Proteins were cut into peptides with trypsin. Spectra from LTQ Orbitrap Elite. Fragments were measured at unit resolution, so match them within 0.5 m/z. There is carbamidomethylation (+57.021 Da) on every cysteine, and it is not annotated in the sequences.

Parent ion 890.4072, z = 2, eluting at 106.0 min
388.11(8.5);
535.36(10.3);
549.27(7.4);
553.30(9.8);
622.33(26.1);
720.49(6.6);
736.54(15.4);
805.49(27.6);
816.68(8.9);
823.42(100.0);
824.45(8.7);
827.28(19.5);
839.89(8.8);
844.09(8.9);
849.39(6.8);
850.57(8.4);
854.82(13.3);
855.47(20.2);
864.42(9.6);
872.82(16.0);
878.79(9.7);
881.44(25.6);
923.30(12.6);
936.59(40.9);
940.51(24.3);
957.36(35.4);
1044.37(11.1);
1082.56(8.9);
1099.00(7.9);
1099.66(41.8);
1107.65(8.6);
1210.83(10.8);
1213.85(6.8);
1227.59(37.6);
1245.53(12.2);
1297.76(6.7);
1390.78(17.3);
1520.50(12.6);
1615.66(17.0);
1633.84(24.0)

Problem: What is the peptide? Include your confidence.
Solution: DCNYQYISNSFQIK 0.99

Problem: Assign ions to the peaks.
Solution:
m/z 388.11: y3+
m/z 535.36: y4+
m/z 622.33: y5+
m/z 736.54: y6+
m/z 823.42: y7+
m/z 936.59: y8+
m/z 1099.66: y9+
m/z 1227.59: y10+
m/z 1390.78: y11+
m/z 553.30: b4+
m/z 844.09: b6+
m/z 957.36: b7+
m/z 1044.37: b8+
m/z 1245.53: b10+
m/z 1520.50: b12+
m/z 1633.84: b13+
m/z 805.49: y7-H2O+
m/z 1082.56: y9-NH3+
m/z 827.28: b6-NH3+
m/z 940.51: b7-NH3+
m/z 1615.66: b13-H2O+
m/z 881.44: precursor-H2O++
m/z 824.45: y7+ 13C

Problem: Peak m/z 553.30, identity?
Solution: m/z 553.30, ion b4+, the first 4 residues (DCNY), charge 1+.